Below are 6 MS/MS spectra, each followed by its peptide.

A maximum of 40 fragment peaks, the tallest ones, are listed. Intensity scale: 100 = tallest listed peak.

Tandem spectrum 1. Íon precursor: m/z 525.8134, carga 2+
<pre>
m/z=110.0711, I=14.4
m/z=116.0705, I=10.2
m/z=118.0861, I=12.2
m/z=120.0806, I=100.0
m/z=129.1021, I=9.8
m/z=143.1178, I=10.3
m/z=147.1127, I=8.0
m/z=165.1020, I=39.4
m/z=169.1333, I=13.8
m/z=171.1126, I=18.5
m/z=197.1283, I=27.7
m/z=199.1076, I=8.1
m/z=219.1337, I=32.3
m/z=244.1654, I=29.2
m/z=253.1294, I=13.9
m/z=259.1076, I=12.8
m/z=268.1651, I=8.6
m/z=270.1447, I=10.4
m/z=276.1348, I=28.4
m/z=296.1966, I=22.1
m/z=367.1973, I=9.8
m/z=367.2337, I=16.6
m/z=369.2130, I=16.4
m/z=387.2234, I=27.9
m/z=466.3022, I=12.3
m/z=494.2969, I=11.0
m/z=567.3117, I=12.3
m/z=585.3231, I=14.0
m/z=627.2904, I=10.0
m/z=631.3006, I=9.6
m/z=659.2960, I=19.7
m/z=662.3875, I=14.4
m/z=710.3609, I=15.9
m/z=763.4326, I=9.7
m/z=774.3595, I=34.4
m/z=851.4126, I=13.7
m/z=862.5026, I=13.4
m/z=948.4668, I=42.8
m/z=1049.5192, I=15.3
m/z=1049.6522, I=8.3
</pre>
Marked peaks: 118.09: y1 +V | 219.13: y2 +T | 387.22: y4 +PA | 585.32: y6 +PT | 171.11: b2 +VA | 268.17: b3 +P | 367.23: b4 +V | 466.30: b5 +V | 369.21: y4-18 | 567.31: y6-18 | 862.50: y9-18 | 143.12: a2 | 270.14: internal TPA | 296.20: internal PVV | 367.20: internal PTPA | 494.30: internal PVVPT
Rank 1: VAPVVPTPATV
Estimated confidence: 0.99
Error: +0.1 ppm
Bond coverage: 7 of 10

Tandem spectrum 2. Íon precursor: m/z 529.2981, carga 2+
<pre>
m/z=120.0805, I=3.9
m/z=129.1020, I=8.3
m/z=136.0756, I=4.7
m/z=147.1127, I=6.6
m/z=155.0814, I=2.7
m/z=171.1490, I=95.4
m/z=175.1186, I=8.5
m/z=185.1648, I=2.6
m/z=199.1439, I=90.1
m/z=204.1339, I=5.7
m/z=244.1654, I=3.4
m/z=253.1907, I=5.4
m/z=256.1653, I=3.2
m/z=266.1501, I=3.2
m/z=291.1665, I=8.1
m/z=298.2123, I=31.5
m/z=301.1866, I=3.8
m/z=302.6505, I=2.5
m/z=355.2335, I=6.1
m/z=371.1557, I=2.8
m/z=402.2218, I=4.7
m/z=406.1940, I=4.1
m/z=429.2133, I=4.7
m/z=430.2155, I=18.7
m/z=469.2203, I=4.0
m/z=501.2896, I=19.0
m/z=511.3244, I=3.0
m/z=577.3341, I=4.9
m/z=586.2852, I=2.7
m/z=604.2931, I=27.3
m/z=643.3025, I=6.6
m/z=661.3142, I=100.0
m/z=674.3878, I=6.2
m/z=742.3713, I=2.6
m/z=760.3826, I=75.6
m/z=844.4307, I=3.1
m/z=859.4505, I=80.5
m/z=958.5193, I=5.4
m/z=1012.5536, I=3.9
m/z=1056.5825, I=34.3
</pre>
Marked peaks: 147.11: y1 +K | 204.13: y2 +G | 291.17: y3 +S | 406.19: y4 +D | 604.29: y6 +PT | 302.65: y6^2 | 661.31: y7 +G | 760.38: y8 +V | 859.45: y9 +V | 958.52: y10 +V | 199.14: b2 +VV | 298.21: b3 +V | 129.10: y1-18 | 586.29: y6-18 | 643.30: y7-18 | 742.37: y8-18 | 171.15: a2 | 155.08: internal GP | 256.17: internal VVG | 355.23: internal VVVG | 371.16: internal GPTD
Rank 1: VVVVGPTDSGK
Estimated confidence: 0.99
Error: +0.1 ppm
Bond coverage: 9 of 10

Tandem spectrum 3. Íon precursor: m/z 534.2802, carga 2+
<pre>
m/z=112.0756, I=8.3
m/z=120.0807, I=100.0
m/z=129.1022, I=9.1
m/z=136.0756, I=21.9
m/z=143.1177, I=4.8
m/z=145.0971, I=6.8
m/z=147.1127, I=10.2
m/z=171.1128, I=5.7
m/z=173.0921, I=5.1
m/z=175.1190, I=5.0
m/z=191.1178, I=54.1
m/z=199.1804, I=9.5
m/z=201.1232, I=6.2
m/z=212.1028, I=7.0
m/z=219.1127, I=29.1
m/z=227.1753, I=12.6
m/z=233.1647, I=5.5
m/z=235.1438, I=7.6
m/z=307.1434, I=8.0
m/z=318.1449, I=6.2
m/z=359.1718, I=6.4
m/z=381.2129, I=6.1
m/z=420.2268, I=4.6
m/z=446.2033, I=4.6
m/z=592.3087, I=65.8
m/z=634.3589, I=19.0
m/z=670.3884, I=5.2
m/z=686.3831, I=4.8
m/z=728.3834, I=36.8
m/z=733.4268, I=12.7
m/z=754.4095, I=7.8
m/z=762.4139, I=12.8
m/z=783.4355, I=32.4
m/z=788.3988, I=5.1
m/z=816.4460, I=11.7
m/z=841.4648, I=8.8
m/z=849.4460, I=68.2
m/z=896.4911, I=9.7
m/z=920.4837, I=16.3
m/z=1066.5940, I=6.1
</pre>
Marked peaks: 147.11: y1 +K | 381.21: y3 +FS | 592.31: y5 +PN | 762.41: y7 +GL | 849.45: y8 +S | 920.48: y9 +A | 219.11: b2 +FA | 129.10: y1-18 | 191.12: a2 | 143.12: internal GL-28 | 171.11: internal GL | 212.10: internal PN | 359.17: internal PNF | 446.20: internal PNFS | 120.08: immonium F
Rank 1: FASGLPNFSK
Estimated confidence: 0.99
Error: +1.0 ppm
Bond coverage: 6 of 9

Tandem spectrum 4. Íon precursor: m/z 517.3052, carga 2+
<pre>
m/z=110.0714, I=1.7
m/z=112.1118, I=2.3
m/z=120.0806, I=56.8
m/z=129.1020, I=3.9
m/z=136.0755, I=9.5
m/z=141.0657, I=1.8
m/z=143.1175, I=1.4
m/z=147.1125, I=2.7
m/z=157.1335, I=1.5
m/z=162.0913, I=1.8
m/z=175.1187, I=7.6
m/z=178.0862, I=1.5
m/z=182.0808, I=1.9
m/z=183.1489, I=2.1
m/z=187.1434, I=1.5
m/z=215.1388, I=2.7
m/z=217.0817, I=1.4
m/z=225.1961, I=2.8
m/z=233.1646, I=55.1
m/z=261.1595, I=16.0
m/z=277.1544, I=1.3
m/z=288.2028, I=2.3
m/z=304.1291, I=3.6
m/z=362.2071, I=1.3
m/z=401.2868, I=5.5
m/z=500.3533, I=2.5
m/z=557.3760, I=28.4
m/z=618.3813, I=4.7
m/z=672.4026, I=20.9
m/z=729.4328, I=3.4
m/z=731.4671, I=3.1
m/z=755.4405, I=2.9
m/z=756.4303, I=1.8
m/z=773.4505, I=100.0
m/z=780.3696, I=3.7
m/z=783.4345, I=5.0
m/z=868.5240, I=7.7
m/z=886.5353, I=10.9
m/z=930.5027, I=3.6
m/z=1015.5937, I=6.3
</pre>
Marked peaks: 175.12: y1 +R | 288.20: y2 +L | 401.29: y3 +L | 500.35: y4 +V | 557.38: y5 +G | 672.40: y6 +D | 773.45: y7 +T | 886.54: y8 +L | 261.16: b2 +FL | 362.21: b3 +T | 755.44: y7-18 | 756.43: y7-17 | 868.52: y8-18 | 233.16: a2 | 187.14: internal LT-28 | 215.14: internal LT | 217.08: internal TD | 120.08: immonium F
Rank 1: FLTDGVLLR
Estimated confidence: 0.99
Error: -0.9 ppm
Bond coverage: 8 of 8

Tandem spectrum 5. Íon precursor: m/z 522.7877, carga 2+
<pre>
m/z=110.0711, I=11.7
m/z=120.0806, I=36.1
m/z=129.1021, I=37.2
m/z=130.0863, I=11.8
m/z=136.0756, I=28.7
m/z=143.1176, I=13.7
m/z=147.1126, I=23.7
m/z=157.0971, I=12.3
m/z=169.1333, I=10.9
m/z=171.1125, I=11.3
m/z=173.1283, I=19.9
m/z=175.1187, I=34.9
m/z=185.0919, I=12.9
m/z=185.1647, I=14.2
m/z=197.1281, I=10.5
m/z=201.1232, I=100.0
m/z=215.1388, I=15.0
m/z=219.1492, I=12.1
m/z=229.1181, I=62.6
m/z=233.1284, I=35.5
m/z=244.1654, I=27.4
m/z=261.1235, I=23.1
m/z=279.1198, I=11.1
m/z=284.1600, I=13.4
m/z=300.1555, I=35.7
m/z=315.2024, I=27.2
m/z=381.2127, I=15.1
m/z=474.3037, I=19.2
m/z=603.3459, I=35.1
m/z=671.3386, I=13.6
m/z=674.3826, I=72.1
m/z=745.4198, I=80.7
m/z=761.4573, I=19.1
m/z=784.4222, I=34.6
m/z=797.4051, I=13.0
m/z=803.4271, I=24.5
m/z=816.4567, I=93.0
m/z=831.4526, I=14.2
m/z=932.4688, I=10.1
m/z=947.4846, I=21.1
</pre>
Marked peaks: 175.12: y1 +R | 474.30: y4 +VSI | 603.35: y5 +E | 674.38: y6 +A | 745.42: y7 +A | 816.46: y8 +A | 229.12: b2 +DL | 300.16: b3 +A | 201.12: a2
Rank 1: DLAAAEVSIR
Estimated confidence: 0.99
Error: -0.3 ppm
Bond coverage: 6 of 9

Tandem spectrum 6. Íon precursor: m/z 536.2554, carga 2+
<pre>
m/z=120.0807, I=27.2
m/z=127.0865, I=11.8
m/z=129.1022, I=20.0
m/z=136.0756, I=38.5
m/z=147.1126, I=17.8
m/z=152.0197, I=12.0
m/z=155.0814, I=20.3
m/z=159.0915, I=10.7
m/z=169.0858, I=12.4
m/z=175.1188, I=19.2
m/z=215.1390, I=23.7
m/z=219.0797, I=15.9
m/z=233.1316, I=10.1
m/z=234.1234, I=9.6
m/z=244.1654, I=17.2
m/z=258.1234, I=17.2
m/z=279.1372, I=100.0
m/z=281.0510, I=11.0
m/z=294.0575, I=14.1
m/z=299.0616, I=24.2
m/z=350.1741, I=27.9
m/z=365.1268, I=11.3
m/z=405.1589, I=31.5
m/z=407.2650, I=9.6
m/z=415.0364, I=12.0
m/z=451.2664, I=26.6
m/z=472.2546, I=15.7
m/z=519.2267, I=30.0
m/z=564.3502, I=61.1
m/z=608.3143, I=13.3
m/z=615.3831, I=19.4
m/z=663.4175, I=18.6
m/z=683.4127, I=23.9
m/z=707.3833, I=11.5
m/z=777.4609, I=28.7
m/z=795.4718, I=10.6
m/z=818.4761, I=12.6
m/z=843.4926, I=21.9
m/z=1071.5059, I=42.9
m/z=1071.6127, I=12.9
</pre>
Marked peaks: 175.12: y1 +R | 608.31: y5 | 707.38: y6 +V | 365.13: b3 +C[Carbamidomethyl]GF | 1071.51: parent | 120.08: immonium F
Rank 1: C[Carbamidomethyl]GFVQFGTR
Estimated confidence: 0.90
Error: -0.5 ppm
Bond coverage: 3 of 8

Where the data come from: The analysed material came from Nicotiana benthamiana. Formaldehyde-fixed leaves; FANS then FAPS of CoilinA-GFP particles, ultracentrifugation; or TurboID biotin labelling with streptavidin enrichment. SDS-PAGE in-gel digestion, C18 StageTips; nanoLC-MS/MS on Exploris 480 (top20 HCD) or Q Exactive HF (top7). Proteolysis was carried out with trypsin. Peaks come from MaxQuant's processed lists, in which most multiply charged fragments are given as 1+.